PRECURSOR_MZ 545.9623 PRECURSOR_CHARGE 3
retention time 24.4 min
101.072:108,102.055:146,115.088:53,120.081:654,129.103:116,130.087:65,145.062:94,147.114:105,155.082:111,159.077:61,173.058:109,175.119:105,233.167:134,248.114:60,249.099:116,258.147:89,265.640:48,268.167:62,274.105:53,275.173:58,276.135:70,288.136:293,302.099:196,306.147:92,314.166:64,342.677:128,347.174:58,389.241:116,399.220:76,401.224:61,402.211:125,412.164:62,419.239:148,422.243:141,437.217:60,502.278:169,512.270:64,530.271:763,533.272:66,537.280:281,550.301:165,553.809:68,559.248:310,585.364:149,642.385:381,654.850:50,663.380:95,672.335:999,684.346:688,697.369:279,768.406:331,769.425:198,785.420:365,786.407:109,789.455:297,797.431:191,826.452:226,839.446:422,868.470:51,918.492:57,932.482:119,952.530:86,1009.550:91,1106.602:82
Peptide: RGSTQPGLAAFQFQK - 99%
Modifications: none
Mass error: +7.4 ppm
Explained intensity: 50%
Protein match: Elongation factor G (C3Y92_19550, A0A4P6HPS9)
Residues: 58-72
Precursor neutral mass: 1634.865 Da
Stretches of unproven order: R1-T4
Fragment ions: 147.11 (y1); 275.17 (y2); 422.24 (y3); 550.30 (y4); 697.37 (y5); 768.41 (y6); 839.45 (y7); 952.53 (y8); 1009.55 (y9); 1106.60 (y10); 553.81 (y10 2+); 402.21 (b4); 530.27 (b5); 265.64 (b5 2+); 314.17 (b6 2+); 684.35 (b7); 342.68 (b7 2+); 797.43 (b8); 399.22 (b8 2+); 868.47 (b9); 129.10 (y1-H2O); 130.09 (y1-NH3); 258.15 (y2-NH3); 533.27 (y4-NH3); 502.28 (a5); 145.06 (int GS); 155.08 (int PG); 268.17 (int PGL); 276.14 (int FQ); 347.17 (int AFQ); 101.07 (imm. Q); 120.08 (imm. F)

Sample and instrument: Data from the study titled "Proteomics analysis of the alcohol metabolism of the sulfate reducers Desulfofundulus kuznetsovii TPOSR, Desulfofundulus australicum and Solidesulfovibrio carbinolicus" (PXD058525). Recorded for this sample: material: cells; genotype: wild type; treatment: electron donor: ethanol; dose: 20 mM; medium: sulfate basal medium with cobalt and vitamin B12; time: mid-exponential phase. The peptides result from digestion with trypsin. Instrument: Orbitrap Exploris 480, HCD.